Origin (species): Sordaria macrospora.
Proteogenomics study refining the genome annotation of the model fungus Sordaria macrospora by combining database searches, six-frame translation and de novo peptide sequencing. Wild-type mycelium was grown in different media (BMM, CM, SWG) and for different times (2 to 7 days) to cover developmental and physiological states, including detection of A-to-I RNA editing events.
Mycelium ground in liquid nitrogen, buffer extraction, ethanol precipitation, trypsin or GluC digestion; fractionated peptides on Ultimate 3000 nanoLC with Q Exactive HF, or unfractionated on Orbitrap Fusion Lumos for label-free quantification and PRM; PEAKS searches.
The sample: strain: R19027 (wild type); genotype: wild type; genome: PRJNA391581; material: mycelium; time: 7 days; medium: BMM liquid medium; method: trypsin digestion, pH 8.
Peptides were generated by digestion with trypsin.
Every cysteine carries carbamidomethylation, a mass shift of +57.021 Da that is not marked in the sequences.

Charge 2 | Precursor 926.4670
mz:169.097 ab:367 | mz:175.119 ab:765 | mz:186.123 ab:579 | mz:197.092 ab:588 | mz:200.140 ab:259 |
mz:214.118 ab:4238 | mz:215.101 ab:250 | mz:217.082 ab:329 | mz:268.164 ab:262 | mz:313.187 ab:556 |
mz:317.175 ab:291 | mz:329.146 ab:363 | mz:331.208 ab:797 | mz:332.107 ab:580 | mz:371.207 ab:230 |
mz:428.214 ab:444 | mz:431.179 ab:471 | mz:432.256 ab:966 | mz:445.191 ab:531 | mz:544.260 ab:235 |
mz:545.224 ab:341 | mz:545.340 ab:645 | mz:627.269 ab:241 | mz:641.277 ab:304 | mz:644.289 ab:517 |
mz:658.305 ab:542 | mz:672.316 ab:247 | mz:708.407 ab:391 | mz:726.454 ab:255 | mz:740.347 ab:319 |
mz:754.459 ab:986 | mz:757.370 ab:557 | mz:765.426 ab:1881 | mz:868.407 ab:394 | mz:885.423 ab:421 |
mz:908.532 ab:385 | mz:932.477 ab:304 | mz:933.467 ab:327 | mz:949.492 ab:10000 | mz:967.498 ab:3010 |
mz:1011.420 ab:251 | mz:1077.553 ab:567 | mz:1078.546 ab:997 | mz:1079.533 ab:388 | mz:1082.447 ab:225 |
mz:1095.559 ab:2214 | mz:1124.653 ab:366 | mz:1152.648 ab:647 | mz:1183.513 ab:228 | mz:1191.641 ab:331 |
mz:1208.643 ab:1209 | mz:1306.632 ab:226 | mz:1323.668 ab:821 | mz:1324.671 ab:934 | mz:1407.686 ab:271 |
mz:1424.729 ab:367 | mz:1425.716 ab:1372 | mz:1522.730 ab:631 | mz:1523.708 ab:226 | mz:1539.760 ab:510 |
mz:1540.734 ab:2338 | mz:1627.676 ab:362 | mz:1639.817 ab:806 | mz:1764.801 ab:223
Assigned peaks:
ion	m/z
y1	175.12
y3	331.21
y4	432.26
y5	545.34
y6	708.41
y7	765.43
y8	967.50
y9	1095.56
y10	1208.64
y11	1323.67
y12	1424.73
b2	214.12
b3	313.19
b4	428.21
b6	644.29
b7	757.37
b8	885.42
y8-18	949.49
y9-18	1077.55
y11-17	1306.63
y12-17	1407.69
y13-17	1522.73
b2-17	197.09
b7-17	740.35
b8-17	868.41
a2	186.12
int(VD)	215.10
int(DT)	217.08
int(NVD)	329.15
int(DTD)	332.11
int(VDTD)	431.18
int(DTDL)	445.19
y11+i	1324.67
Sequence: VNVDTDLQW(+15.99)GYLTGVR (prob. 90%)
Mods: oxidation on W9
Calculated monoisotopic mass: 1850.9163 Da
Precursor mass error: +1.7 ppm
Share of listed intensity explained: 71%
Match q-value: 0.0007
Organism: Sordaria macrospora
Order not fixed by the main ion series: V1-N2, G14-V15